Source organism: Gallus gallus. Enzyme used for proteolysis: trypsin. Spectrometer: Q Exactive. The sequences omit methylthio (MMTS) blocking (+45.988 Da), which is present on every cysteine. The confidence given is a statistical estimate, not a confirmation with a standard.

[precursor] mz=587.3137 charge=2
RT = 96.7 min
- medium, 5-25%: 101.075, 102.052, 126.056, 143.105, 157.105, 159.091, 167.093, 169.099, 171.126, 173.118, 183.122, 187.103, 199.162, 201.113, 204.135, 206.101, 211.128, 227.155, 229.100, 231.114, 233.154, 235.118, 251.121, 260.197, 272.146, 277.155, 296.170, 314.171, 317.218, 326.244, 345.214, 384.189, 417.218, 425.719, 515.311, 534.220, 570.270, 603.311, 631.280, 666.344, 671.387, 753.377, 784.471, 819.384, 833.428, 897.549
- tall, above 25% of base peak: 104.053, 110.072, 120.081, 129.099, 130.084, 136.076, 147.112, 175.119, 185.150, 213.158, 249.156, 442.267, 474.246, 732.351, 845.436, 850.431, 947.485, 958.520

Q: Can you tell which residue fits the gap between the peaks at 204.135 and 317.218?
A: A difference of 113.083 is observed; it matches leucine or isoleucine (L/I), residue mass 113.084.

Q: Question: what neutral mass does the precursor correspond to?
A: It is 1172.613 Da, since (m/z − 1.00728) × 2 gives that value.

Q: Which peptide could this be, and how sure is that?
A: (+42.01)-AIPPSYADLGK (confidence 99%)

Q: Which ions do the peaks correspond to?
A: 136.076 imm(Y); 147.112 y1; 204.135 y2; 317.218 y3; 425.719 y8²⁺; 474.246 y9²⁺; 666.344 y6; 753.377 y7; 850.431 y8; 947.485 y9
Probably co-isolated: LVILEGELER/2 at m/z 585.84, with 175.119 y1; 213.158 b2; 326.244 b3; 603.311 y5; 732.351 y6; 845.436 y7; 958.520 y8